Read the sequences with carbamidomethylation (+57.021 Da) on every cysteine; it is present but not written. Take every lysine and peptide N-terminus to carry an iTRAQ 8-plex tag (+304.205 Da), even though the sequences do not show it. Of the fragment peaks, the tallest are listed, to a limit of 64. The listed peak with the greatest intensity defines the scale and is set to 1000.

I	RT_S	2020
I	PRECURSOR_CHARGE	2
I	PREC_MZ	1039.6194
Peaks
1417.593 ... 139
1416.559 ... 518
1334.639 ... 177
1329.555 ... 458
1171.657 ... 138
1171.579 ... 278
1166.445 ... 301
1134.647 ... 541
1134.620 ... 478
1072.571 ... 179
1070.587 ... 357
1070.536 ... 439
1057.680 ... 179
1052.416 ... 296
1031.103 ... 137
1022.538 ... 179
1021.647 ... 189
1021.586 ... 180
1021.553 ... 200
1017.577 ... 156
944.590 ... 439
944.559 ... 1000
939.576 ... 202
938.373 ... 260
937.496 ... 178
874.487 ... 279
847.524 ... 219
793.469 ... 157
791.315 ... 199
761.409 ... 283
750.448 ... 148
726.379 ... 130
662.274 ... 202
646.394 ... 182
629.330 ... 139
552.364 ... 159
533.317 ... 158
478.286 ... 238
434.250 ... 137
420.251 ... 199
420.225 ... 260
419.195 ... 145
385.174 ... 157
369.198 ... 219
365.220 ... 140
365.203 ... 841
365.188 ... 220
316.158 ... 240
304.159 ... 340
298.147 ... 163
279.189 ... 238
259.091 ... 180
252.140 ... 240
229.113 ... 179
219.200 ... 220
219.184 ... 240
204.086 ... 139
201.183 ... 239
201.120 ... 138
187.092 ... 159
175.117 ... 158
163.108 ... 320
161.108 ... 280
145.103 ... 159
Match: DGLGNIFLPPPTTK
Est. probability: 0.90
Precursor mass error: +10.1 ppm; Explained intensity: 18%; Bond coverage: 6 of 13; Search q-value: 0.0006
Annotated peaks: 552.364 is y2, 761.409 is b5, 847.524 is y5, 874.487 is b6, 944.559 is y6, 1021.553 is b7, 1031.103 is parent-17(2+), 1134.647 is b8

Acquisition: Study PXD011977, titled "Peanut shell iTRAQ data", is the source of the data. Sample species: Arachis hypogaea. Sample details: run type: fraction series; material: shell; extract: high-pH reversed-phase peptide fraction; itraq channels: mixed treatment conditions. Peptides were produced with trypsin as the protease. The measurements were made on TripleTOF 5600.